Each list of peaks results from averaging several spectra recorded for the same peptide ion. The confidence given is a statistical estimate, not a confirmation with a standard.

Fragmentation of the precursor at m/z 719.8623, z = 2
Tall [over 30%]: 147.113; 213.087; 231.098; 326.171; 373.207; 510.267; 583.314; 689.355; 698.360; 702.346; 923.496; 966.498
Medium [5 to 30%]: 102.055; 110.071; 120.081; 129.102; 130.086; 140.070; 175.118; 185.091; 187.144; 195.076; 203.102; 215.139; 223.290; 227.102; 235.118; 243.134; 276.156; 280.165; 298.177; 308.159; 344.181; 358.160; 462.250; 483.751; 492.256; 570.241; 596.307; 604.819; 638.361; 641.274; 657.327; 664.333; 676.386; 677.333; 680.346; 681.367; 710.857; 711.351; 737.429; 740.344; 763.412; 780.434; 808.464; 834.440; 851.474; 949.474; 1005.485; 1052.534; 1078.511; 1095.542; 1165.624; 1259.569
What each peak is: {"y1": 147.113, "y2": 276.156, "y3": 373.207, "y4": 510.267, "y5": 681.367, "y6": 780.434, "y7": 851.474, "y8": 966.498, "y8²⁺": 483.751, "y9": 1095.542, "y10²⁺": 604.819, "b2": 231.098, "b3": 344.181, "y1-H2O": 129.102, "y1-NH3": 130.086, "y4-H2O": 492.256, "y5-NH3": 664.333, "y6-NH3": 763.412, "y7-NH3": 834.440, "y8-NH3": 949.474, "y9-NH3": 1078.511, "y10-NH3²⁺": 596.307, "b2-H2O": 213.087, "b3-H2O": 326.171, "b5-H2O": 570.241, "b6-H2O": 641.274, "b7-H2O": 740.344, "a1": 102.055, "a2": 203.102, "precursor-H2O²⁺": 710.857, "precursor-NH3²⁺": 711.351, "internal TL-CO": 187.144, "internal TL": 215.139, "internal PE": 227.102, "internal HP": 235.118, "internal LE": 243.134, "internal LED": 358.160, "H immonium": 110.071}
Candidates:
1. ETLEDAVK(+43.01)HPEK - 0.99
Modified residues: carbamylation on K8; Backbone bonds with an ion: 10 of 11; Organism: Escherichia coli; Order taken from the database: E1-T2

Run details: This sample is of Escherichia coli origin. Ions fragmented via HCD.